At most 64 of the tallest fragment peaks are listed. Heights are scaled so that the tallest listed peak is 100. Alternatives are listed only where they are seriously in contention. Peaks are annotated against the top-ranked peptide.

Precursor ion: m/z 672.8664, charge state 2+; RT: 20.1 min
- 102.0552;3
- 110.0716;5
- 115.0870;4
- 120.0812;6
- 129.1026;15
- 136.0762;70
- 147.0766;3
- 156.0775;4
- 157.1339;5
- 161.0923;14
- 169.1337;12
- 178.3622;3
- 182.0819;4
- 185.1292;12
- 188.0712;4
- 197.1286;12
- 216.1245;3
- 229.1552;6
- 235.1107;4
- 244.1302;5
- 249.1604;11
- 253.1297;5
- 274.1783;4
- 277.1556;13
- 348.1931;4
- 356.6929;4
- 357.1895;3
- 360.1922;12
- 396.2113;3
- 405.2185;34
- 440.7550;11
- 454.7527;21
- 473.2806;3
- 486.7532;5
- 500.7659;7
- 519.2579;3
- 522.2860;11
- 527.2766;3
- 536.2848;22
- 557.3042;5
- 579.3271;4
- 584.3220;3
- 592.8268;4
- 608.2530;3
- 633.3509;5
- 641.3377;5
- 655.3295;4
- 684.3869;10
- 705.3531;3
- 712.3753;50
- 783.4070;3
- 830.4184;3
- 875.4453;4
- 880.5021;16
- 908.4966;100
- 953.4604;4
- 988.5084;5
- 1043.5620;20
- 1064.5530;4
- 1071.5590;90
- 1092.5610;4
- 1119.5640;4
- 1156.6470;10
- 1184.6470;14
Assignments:
imm(E) 102.0552
imm(Y) 136.0762
int. LA-CO 157.1339
y_2 161.0923
int. PV-CO 169.1337
int. LA 185.1292
int. PV 197.1286
int. YL-CO 249.1604
y_3 274.1783
int. YL 277.1556
int. YLA 348.1931
b_8++ 356.6929
b_3 357.1895
int. PVY 360.1922
b_9-H2O++ 396.2113
b_9++ 405.2185
b_10++ 454.7527
int. PVYL 473.2806
b_11-H2O++ 527.2766
b_11++ 536.2848
b_6 584.3220
b_12++ 592.8268
b_7 641.3377
b_8 712.3753
a_10 880.5021
b_10 908.4966
a_11 1043.5620
b_11 1071.5590
a_12 1156.6470
b_12 1184.6470
Shortlist:
1. AERVGAGAPVYLAA | near certain, 99%
Calculated mass: 1343.7197 Da; Error: -1.1 ppm; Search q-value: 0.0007; Order not shown by the fragments: A1-R3, V4-A6

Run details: Source organism: Homo sapiens. Proteolysis: chymotrypsin. The peptides were measured on Orbitrap Fusion Lumos.